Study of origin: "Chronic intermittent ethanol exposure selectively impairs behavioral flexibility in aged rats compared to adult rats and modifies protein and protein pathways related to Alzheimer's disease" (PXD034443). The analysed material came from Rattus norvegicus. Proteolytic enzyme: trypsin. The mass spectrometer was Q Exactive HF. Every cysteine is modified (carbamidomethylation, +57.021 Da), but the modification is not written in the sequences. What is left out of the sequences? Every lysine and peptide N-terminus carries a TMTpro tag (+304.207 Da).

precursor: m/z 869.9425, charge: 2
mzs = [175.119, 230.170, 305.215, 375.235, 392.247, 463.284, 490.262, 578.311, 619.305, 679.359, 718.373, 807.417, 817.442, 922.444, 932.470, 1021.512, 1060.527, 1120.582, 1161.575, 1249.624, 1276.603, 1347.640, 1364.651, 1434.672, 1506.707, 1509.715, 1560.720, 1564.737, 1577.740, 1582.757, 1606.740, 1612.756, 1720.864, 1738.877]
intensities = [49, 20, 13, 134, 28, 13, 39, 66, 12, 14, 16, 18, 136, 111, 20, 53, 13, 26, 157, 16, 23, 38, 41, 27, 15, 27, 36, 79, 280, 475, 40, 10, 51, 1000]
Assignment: SADTQDVVEDSLR
Match confidence: firm, 99%
Lower-ranked matches: n/a
Precursor mass error: -0.1 ppm
Share of listed intensity explained: 66%
Protein: Thioredoxin-related transmembrane protein 4 (Tmx4, G3V912)
Protein's organism: Rattus norvegicus
Neutral mass: 1737.870 Da
Peak identities: 175.119 y1, 305.215 cleaved tag, 375.235 y3, 392.247 b1, 463.284 b2, 490.262 y4, 578.311 b3, 619.305 y5, 679.359 b4, 718.373 y6, 807.417 b5, 817.442 y7, 922.444 b6, 932.470 y8, 1021.512 b7, 1060.527 y9, 1120.582 b8, 1161.575 y10, 1249.624 b9, 1276.603 y11, 1347.640 y12, 1364.651 b10, 1738.877 prec